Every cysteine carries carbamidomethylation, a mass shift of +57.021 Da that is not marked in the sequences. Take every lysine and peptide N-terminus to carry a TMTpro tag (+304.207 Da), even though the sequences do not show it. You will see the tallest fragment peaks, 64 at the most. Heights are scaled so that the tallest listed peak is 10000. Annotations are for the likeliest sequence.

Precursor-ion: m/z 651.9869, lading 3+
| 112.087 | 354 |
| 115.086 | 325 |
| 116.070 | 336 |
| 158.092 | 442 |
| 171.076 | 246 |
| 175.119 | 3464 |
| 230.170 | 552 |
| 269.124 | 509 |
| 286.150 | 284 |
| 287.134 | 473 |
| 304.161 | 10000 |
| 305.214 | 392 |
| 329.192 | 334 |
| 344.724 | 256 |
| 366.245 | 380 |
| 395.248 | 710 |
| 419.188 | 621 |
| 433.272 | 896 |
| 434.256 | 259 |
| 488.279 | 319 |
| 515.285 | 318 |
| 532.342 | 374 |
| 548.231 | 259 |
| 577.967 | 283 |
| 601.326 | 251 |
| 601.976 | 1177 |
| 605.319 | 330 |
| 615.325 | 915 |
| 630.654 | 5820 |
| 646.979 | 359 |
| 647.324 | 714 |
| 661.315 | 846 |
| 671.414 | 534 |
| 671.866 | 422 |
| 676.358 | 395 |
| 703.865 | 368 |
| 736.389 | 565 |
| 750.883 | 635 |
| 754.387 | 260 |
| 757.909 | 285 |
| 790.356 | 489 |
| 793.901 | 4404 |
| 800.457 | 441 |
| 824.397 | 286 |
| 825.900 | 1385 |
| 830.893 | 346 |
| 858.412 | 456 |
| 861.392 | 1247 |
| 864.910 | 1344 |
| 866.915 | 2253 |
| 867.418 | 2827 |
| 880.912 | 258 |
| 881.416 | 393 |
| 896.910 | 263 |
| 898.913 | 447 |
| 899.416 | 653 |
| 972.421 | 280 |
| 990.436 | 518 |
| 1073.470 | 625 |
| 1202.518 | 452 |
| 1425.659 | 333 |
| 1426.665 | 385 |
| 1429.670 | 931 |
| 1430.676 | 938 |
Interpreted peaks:
  304.161 y2
  630.654 prec-CH4SO(3+)
  175.119 y1
  825.900 b11(2+)
  861.392 y7
  433.272 b1
  661.315 y5
  647.324 b8(2+)
  1073.470 y9-CH4SO
  419.188 y3
  671.414 b3-NH3
  990.436 y8
  790.356 y6
  287.134 y2-NH3
  1202.518 y10-CH4SO
  158.092 y1-NH3
  800.457 b4-NH3
  881.416 b12-H2O(2+)
  305.214 intact tag
  532.342 b2
  703.865 b9(2+)
  112.087 imm(R-NH3)
  286.150 y2-H2O
  972.421 y8-H2O
  548.231 y4
  344.724 b3(2+)
Sequence: QVREM[Oxidation]EAELEDER
Assignment confidence: confident
Modifications: oxidation on M5
Formula: C73[13C]7H133N21[15N]2O31S
Share of listed intensity explained: 55%
Backbone bonds with an ion: 11 of 12
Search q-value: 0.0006
Source protein: Myosin-9 (MYH9, P35579)
Location: 1590-1602

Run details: Organism: Homo sapiens. Proteins were subjected to digestion with trypsin. Spectra were acquired by HCD fragmentation; the instrument was Orbitrap Exploris 480.